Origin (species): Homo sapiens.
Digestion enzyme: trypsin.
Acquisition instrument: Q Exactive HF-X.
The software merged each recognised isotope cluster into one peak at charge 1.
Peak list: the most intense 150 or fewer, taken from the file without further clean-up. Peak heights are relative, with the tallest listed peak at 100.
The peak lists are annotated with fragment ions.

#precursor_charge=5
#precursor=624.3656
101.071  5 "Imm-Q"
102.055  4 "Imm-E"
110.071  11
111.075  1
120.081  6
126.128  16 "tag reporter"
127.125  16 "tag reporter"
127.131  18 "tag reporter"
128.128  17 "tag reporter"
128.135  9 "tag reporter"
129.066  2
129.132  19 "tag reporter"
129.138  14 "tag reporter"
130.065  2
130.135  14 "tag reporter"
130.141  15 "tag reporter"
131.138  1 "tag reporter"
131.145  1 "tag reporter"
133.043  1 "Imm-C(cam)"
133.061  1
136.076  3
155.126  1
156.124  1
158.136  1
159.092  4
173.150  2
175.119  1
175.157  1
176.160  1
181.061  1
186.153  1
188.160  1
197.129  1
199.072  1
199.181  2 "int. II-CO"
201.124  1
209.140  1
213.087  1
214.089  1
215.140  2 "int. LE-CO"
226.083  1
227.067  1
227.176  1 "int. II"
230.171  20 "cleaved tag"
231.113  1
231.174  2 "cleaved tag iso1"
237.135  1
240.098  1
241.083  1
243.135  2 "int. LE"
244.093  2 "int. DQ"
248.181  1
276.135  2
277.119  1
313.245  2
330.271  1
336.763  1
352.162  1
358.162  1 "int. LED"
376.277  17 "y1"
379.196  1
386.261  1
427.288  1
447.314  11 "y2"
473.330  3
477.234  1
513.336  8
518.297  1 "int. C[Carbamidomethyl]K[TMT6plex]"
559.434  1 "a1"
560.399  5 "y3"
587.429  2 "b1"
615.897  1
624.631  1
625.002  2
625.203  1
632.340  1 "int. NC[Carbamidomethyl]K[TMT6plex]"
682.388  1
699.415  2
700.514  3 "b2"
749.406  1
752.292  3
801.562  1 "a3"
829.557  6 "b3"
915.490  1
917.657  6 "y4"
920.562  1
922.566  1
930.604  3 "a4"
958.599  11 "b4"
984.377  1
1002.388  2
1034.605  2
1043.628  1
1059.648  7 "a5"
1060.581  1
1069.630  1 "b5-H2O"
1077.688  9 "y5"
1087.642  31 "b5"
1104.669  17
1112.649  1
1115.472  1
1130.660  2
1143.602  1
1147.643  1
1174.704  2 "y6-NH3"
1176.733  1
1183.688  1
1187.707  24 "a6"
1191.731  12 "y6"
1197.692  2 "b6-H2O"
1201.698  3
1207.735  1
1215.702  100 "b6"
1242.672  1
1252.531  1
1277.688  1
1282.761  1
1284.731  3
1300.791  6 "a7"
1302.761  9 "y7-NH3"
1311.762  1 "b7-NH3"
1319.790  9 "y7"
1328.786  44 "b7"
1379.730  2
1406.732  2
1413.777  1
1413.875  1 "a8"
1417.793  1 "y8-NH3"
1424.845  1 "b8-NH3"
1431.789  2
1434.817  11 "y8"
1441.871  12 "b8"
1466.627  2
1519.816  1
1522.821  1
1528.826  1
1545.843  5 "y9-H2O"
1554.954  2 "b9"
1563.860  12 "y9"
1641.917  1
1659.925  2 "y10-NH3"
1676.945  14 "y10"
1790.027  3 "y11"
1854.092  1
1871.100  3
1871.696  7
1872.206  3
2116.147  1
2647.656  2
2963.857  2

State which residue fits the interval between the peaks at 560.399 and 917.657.
The two peaks differ by 357.258; this matches lysine (K) with a TMT 6/10/11-plex tag, residue mass 357.258.

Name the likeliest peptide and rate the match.
[TMT6plex]-K[TMT6plex]LEEEQIILEDQNC[Carbamidomethyl]K[TMT6plex]LAK[TMT6plex]
Certainty: confident

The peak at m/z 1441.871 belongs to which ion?
The ion b8 gives the peak at m/z 1441.871; it corresponds to the first 8 residues (KLEEEQII), charge 1+.

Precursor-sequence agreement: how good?
Error -0.3 ppm vs. calculated m/z 624.3658.

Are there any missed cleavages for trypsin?
Cleavage was missed after K1 and K15, for a total of 2.

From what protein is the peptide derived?
Myosin-9 (MYH9, P35579), residues 975 to 992.